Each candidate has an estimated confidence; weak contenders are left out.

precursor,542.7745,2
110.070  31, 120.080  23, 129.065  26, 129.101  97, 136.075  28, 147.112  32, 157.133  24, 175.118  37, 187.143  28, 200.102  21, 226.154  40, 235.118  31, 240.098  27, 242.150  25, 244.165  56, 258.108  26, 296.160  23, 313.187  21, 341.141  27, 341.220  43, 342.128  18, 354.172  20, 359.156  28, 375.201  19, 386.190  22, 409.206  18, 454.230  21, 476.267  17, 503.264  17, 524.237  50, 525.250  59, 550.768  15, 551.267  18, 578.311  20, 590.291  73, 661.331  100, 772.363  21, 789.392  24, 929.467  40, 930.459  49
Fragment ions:
y1+: 175.118
b3+: 296.160
int(ALQ): 313.187
y3+: 375.201
y7-H2O++: 386.190
y4+: 503.264
y5+: 590.291
y6+: 661.331
y7-NH3+: 772.363
y7+: 789.392
Proposed peptides:
1) (-17.03)-QALQASQAER, secure, 99%
Calculated mass: 1083.5309 Da
Mass error: +3.3 ppm
Intensity explained: 27%
Bonds covered: 6 of 9
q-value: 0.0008
Protein's organism: Homo sapiens
Order taken from the database: Q1-L3, A8-E9

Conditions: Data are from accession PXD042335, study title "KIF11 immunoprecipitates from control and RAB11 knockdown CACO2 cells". The sample material stems from Homo sapiens. Sample details: strain: Caco2; material: cell lysate immunoprecipitate. The protein sample was treated with trypsin for digestion. Instrument = Q Exactive HF; fragmentation = HCD.